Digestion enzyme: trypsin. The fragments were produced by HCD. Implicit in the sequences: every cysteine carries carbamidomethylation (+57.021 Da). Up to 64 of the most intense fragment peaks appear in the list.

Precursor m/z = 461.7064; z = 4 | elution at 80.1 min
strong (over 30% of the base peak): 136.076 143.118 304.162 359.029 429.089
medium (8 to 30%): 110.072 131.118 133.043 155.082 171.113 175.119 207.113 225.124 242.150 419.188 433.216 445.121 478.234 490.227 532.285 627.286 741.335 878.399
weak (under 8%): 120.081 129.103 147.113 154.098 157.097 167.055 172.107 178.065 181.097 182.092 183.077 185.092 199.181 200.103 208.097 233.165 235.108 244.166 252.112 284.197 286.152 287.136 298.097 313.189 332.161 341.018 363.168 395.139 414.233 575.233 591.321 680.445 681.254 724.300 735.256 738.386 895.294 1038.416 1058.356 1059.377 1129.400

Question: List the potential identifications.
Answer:
1. GLLQAYCCHNHADER | 99%

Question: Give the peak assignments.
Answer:
110.072,immonium H
133.043,immonium C(cam)
136.076,immonium Y
143.118,a2
171.113,b2
172.107,internal QA-CO
175.119,y1
200.103,internal QA
207.113,internal AY-CO
235.108,internal AY
242.150,internal LQ
252.112,internal HN
284.197,b3
286.152,y2-H2O
287.136,y2-NH3
298.097,internal CH
304.162,y2
313.189,internal LQA
363.168,internal QAY
395.139,internal AYC
419.188,y3
490.227,y4
627.286,y5
681.254,y10++
724.300,y6-NH3
741.335,y6
1038.416,y8

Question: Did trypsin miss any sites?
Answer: None present.

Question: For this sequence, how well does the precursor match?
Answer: Since the calculated m/z is 461.7045, the error works out to +4.1 ppm.

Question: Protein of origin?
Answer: Structural maintenance of chromosomes protein 6 (SMC6, Q96SB8), residues 529 to 543.